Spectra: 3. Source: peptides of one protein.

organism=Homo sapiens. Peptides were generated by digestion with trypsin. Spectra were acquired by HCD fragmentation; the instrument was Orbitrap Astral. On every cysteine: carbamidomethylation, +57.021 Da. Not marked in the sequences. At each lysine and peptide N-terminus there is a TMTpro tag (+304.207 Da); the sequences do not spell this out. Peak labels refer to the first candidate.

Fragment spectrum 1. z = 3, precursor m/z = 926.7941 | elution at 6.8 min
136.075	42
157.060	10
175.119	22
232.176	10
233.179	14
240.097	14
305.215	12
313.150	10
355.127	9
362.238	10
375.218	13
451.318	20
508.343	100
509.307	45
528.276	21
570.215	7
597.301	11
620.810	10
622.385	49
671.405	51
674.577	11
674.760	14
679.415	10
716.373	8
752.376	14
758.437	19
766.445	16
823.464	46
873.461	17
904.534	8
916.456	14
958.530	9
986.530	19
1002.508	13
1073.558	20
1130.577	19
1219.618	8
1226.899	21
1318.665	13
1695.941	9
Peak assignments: Y immonium at 136.075, whole tag at 305.215, b1 at 362.238, y1 at 451.318, y2 at 508.343, b2 at 509.307, y8-H2O^2 at 620.810, b3 at 622.385, y3 at 671.405, b4 at 679.415, y4 at 758.437, b5 at 766.445, b6 at 823.464, y5 at 873.461, a7 at 958.530, b7 at 986.530, y6 at 1002.508, b8 at 1073.558, y7 at 1130.577, b11 at 1318.665
Best candidate: GFLGSGYSSSATTQQEN[+0.9840]SYGK - 0.99

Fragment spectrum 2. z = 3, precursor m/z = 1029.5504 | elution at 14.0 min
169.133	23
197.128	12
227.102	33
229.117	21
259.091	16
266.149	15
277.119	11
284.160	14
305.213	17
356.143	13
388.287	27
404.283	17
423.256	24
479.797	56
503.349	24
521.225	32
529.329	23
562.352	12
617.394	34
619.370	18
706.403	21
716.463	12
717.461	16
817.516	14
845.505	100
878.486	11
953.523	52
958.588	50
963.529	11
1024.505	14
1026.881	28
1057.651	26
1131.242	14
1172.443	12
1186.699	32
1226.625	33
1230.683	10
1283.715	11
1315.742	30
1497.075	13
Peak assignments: int(PV-CO) at 169.133, int(PV) at 197.128, int(EP) at 227.102, int(VE) at 229.117, int(EE) at 259.091, int(PVS-H2O) at 266.149, y2-H2O at 277.119, int(PVS) at 284.160, whole tag at 305.213, int(EEP) at 356.143, b1 at 404.283, b2 at 503.349, y4 at 521.225, int(EK) at 562.352, b3 at 617.394, int(GEK) at 619.370, int(SGEK) at 706.403, b4 at 716.463, b5 at 845.505, y5 at 953.523, b6 at 958.588, b7 at 1057.651, b8 at 1186.699, y8 at 1226.625, b18^2 at 1283.715, b9 at 1315.742
Best candidate: VVNVEIVEEPVSYVSGEKPEEF - 0.99

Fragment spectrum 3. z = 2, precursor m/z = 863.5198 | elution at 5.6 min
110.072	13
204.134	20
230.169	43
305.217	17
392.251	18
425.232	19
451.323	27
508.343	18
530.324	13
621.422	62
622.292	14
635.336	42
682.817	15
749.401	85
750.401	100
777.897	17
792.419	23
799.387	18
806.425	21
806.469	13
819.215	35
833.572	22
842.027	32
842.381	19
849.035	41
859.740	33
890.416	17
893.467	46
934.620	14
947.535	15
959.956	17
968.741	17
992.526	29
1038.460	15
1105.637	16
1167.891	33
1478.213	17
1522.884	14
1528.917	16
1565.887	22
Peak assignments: whole tag at 305.217, b1 at 392.251, y1 at 451.323, y2 at 508.343, y3 at 621.422, b3 at 635.336, b4 at 792.419, y5 at 833.572, b5 at 893.467, y6 at 934.620, b6 at 992.526, b7 at 1105.637
Best candidate: SNER[+0.9840]TVILGK - 0.90

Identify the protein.
Synemin (SYNM, O15061).